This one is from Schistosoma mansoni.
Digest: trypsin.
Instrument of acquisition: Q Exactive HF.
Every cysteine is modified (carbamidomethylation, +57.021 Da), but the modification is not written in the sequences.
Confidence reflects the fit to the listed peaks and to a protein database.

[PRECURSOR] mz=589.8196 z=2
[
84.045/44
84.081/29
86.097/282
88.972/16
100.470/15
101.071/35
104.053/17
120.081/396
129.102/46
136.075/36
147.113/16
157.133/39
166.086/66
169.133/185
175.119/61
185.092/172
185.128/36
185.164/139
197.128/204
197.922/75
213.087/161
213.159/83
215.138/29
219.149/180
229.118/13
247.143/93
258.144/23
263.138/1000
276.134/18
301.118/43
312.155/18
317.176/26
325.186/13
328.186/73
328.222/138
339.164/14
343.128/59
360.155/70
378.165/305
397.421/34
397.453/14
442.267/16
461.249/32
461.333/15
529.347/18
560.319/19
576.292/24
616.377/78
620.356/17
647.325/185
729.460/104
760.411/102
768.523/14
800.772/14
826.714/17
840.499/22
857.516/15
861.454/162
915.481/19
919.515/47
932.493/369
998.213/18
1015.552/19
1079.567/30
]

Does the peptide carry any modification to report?
No, none.

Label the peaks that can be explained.
175.119 y_1; 576.292 y_4; 647.325 y_5; 760.411 y_6; 861.454 y_7; 932.493 y_8; 1079.567 y_9; 247.143 b_2; 219.149 a_2; 86.097 immonium L/I; 120.081 immonium F

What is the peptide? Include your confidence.
VFATLANWTR [99%]

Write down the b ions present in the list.
b2.

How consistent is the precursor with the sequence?
From the calculated m/z, 589.8195, an error of +0.2 ppm follows.

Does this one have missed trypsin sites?
Missed sites: 0.